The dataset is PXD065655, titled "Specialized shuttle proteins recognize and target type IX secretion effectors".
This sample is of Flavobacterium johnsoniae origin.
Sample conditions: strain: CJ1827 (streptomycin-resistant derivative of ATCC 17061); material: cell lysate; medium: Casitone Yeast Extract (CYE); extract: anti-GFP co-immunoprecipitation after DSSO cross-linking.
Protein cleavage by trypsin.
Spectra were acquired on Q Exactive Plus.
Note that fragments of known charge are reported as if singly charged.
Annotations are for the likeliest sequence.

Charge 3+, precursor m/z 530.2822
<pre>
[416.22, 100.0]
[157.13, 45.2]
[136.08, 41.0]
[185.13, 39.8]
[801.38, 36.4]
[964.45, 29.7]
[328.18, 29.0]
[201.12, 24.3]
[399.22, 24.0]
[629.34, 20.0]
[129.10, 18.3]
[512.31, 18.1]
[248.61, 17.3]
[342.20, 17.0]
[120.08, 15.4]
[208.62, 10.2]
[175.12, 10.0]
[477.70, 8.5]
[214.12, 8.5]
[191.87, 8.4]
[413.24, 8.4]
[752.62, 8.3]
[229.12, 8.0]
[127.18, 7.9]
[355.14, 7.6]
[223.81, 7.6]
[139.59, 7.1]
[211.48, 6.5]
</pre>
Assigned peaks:
- 175.12: y1
- 416.22: y4
- 208.62: y4²⁺
- 629.34: y6
- 801.38: y8
- 964.45: y9
- 185.13: b2
- 399.22: b4
- 512.31: b5
- 157.13: a2
- 201.12: int(DI-CO)
- 214.12: int(VN)
- 229.12: int(DI)
- 328.18: int(LVD)
- 342.20: int(DIL)
- 136.08: immonium Y
Likeliest peptide: ALVDILYGDVNPSGR (firm, 99%)
Elemental formula: C70H113N19O23
Calculated monoisotopic mass: 1587.8257 Da
Mass error: -0.6 ppm
Matched intensity: 79%
Cleavages seen: 8 of 14
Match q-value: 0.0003
Taxon: Flavobacterium johnsoniae
Neutral mass: 1587.825 Da